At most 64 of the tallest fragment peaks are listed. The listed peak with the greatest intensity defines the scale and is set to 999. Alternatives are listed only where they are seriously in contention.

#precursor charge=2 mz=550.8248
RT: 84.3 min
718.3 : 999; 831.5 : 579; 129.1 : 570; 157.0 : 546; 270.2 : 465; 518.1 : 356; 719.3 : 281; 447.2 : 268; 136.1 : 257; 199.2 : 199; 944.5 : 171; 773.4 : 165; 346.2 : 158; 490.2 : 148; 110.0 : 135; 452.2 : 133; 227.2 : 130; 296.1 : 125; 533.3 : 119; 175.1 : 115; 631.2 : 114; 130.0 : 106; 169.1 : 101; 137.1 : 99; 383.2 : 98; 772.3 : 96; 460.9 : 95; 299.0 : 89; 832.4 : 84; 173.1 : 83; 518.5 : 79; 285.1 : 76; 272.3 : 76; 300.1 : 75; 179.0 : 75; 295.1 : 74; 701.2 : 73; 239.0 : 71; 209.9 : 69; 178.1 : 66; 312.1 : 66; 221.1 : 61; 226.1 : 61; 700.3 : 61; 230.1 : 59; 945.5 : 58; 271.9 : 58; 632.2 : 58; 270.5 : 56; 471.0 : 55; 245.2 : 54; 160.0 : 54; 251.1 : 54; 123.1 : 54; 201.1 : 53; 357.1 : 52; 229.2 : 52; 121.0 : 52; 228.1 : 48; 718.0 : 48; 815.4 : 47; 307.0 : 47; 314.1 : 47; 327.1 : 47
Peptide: [+43.0058]-ILISLATGNR
P(correct): 90%
PTMs: carbamylation on the N-terminus
Precursor mass error: +0.1 ppm
Order not fixed by the main ion series: G8-N9
Peaks accounted for: 718.3 -> y(7) | 831.5 -> y(8) | 129.1 -> a(1) | 157.0 -> b(1) | 270.2 -> b(2) | 518.1 -> y(5) | 719.3 -> y(7) isotope | 447.2 -> y(4) | 944.5 -> y(9) | 346.2 -> y(3) | 452.2 -> b(4)-H2O | 175.1 -> y(1) | 631.2 -> y(6) | 383.2 -> b(3) | 832.4 -> y(8) isotope | 701.2 -> y(7)-NH3 | 700.3 -> y(7)-H2O | 945.5 -> y(9) isotope | 632.2 -> y(6) isotope

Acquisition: Digested with trypsin. The data were collected using HCD fragmentation. The fragment scans are low resolution (about ±0.5 m/z).